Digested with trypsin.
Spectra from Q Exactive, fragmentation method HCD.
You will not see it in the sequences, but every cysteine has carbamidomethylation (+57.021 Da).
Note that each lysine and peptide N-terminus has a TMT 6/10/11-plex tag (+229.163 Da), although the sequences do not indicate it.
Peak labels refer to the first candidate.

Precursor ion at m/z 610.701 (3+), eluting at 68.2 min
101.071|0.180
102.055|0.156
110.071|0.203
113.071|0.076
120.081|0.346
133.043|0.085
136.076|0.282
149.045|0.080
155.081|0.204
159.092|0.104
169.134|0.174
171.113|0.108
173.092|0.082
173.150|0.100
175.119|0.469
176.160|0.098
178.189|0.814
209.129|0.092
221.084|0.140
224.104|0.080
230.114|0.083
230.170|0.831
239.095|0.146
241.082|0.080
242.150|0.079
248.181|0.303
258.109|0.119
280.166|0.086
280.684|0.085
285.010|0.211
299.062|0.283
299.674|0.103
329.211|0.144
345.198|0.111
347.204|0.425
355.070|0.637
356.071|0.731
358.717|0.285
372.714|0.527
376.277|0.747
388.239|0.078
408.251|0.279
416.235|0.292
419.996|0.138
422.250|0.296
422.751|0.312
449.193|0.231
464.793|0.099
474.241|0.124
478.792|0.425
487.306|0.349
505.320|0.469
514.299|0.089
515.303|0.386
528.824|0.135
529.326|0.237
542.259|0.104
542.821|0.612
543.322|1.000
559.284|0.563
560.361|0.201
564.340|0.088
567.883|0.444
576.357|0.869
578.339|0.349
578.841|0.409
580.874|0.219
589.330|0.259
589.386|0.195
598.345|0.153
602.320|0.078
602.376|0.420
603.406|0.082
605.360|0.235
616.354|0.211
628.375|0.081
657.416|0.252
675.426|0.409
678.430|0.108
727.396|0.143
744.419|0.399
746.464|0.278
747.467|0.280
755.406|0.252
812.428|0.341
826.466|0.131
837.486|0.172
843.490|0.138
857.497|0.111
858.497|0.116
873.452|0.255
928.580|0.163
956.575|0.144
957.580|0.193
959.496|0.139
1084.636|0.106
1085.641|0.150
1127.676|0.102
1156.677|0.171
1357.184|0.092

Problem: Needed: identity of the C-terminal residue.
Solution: Lysine, written K.

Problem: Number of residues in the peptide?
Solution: Peptide length = 12 residues.

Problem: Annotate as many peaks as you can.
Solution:
576.357: y3
230.170: cleaved tag
376.277: y1
542.821: b7²⁺
372.714: b4²⁺
505.320: y2
478.792: b6²⁺
675.426: y4
578.841: b8²⁺ iso1
744.419: b4
487.306: y2-H2O
578.339: b8²⁺
422.751: b5²⁺ iso1
422.250: b5²⁺
746.464: y5
657.416: y4-H2O
101.071: imm. Q
928.580: a6
102.055: imm. E
956.575: b6
329.211: y4-H2O²⁺
727.396: b4-NH3
843.490: b5
826.466: b5-NH3
858.497: y6-NH3 iso1
857.497: y6-NH3
1084.636: b7
280.166: y3-NH3²⁺
242.150: int AVA

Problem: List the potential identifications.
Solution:
* RTQEVLQAVAEK | confident, 99%